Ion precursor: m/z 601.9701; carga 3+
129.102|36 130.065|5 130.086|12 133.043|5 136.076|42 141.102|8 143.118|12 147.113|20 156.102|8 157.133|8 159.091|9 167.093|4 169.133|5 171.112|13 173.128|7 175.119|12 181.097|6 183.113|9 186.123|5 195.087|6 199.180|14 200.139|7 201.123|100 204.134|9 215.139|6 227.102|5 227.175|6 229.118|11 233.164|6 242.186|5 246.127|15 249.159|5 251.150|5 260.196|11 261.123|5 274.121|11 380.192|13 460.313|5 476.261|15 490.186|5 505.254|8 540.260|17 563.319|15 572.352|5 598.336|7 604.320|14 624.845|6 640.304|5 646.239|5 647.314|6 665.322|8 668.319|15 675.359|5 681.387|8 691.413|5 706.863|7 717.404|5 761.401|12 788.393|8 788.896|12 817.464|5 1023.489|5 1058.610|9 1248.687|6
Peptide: ELHIN[Deamidated]GPFNIQFM[Oxidation]AR
Estimated confidence: likely, 75%
What each peak is: 175.12 y1; 215.14 a2; 380.19 b3; 476.26 y4-CH4SO; 540.26 y4; 604.32 y5-CH4SO; 647.31 b6-H2O; 665.32 b6; 668.32 y5; 717.40 y6-CH4SO; 1023.49 b9

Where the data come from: Proteolysis was carried out with trypsin. Instrument: Q Exactive; fragmentation: HCD.